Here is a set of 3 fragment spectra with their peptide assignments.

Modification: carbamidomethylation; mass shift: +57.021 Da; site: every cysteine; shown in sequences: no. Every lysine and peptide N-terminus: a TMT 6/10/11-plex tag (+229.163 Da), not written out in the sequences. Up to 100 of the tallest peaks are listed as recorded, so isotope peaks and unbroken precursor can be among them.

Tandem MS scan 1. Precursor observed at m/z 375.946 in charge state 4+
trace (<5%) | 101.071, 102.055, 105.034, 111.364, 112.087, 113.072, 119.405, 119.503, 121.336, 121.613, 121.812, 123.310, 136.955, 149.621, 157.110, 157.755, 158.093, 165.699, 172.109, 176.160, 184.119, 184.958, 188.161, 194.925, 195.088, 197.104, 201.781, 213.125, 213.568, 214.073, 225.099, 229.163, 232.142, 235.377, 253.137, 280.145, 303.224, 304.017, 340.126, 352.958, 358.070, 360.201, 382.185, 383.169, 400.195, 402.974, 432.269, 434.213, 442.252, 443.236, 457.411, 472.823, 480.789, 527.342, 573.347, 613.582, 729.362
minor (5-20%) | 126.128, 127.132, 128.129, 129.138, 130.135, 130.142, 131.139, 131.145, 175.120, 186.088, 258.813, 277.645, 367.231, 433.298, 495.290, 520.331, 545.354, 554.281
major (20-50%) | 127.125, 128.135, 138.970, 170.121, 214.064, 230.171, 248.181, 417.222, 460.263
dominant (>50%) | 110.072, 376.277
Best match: HQM[Oxidation]SHDSGK
How sure: 0.95
Theoretical neutral mass: 1499.7557 Da; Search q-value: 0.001
Fragment annotation: immonium Q at 101.071; immonium H at 110.072; tag reporter at 126.128; tag reporter at 127.125; tag reporter at 127.132; tag reporter at 128.129; tag reporter at 128.135; tag reporter at 129.138; tag reporter at 130.135; tag reporter at 130.142; tag reporter at 131.139; tag reporter at 131.145; b1++ at 184.119; whole tag at 230.171; internal-SHD at 340.126; b1 at 367.231; y2 at 433.298; b2 at 495.290; y3 at 520.331; b4 at 729.362

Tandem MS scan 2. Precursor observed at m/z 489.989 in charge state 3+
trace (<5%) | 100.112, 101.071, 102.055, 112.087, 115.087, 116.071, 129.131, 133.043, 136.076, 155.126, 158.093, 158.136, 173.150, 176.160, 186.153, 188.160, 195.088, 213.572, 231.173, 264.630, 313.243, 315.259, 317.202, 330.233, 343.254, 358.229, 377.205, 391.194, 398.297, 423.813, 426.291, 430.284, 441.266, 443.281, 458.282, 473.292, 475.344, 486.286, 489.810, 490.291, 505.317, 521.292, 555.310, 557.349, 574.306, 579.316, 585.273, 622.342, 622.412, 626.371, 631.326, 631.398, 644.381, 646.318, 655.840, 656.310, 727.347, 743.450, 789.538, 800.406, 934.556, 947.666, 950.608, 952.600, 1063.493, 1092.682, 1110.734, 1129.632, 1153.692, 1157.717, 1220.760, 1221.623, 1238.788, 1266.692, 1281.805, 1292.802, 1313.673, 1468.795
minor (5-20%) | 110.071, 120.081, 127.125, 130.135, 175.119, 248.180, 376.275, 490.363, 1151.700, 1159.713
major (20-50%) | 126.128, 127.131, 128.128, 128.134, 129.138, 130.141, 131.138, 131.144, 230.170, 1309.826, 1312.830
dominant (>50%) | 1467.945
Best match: SFGTLKK
How sure: 0.90
Theoretical neutral mass: 1466.9429 Da; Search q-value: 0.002
Fragment annotation: immonium F at 120.081; tag reporter at 126.128; tag reporter at 127.125; tag reporter at 127.131; tag reporter at 128.128; tag reporter at 128.134; tag reporter at 129.131; tag reporter at 129.138; tag reporter at 130.135; tag reporter at 130.141; tag reporter at 131.138; tag reporter at 131.144; whole tag at 230.170; whole tag isotope at 231.173; b1 at 317.202; y1 at 376.275; y3++ at 423.813; b3 at 521.292; b4 at 622.342; y4 at 947.666; b6 at 1092.682; parent at 1467.945

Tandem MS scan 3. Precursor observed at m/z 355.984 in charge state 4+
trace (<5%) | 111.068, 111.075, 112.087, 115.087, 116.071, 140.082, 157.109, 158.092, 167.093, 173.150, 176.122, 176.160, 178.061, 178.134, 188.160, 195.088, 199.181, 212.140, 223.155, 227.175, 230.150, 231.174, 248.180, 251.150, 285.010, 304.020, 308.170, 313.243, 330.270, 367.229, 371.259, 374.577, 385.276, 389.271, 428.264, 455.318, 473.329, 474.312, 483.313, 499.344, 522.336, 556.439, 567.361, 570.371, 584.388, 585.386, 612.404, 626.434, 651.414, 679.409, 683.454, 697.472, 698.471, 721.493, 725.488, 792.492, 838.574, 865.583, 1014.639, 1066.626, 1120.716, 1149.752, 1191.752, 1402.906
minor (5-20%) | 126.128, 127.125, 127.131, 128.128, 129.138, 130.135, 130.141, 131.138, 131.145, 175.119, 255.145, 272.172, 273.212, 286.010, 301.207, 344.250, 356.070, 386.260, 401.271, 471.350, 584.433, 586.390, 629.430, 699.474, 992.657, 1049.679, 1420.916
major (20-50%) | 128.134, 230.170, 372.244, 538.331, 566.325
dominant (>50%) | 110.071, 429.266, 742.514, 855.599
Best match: AAGHLLKPR
How sure: 0.99
Theoretical neutral mass: 1419.9080 Da; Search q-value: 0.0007; Source protein: Methyltransferase-like 26 (METTL26, Q96S19); Protein positions: 125-133
Fragment annotation: immonium H at 110.071; immonium H isotope at 111.075; immonium R-NH3 at 112.087; tag reporter at 126.128; tag reporter at 127.125; tag reporter at 127.131; tag reporter at 128.128; tag reporter at 128.134; tag reporter at 129.138; tag reporter at 130.135; tag reporter at 130.141; tag reporter at 131.138; tag reporter at 131.145; y1-H2O at 157.109; y1-NH3 at 158.092; internal-GH-CO at 167.093; y1 at 175.119; y1 isotope at 176.122; internal-GH at 195.088; internal-LL-CO at 199.181; internal-HL-CO at 223.155; internal-LL at 227.175; whole tag at 230.170; whole tag isotope at 231.174; internal-HL at 251.150; y2-NH3 at 255.145; y2 at 272.172; a1 at 273.212; b1 at 301.207; internal-GHL at 308.170; a2 at 344.250; b2 at 372.244; a3 at 401.271; b3 at 429.266; internal-KP at 455.318; internal-LK at 471.350; parent+++ at 474.312; a4 at 538.331; b4 at 566.325; internal-LLK at 584.433; y3-NH3 at 612.404; y3 at 629.430; a5 at 651.414; b5 at 679.409; internal-HLLK at 721.493; y4-NH3 at 725.488; y4 at 742.514; b6 at 792.492; y5-NH3 at 838.574; y5 at 855.599; y6 at 992.657; y7 at 1049.679; y8 at 1120.716; b7 at 1149.752; parent at 1420.916

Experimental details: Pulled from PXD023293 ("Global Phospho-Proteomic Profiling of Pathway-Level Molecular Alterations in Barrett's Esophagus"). Sample source (organism): Homo sapiens. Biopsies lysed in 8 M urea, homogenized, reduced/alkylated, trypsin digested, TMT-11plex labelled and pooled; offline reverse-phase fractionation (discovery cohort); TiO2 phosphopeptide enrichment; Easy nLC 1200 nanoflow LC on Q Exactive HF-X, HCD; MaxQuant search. Digestion was done with trypsin. For these measurements the instrument was Q Exactive HF-X. Fragment peaks have been charge-reduced to 1+ wherever their charge could be determined.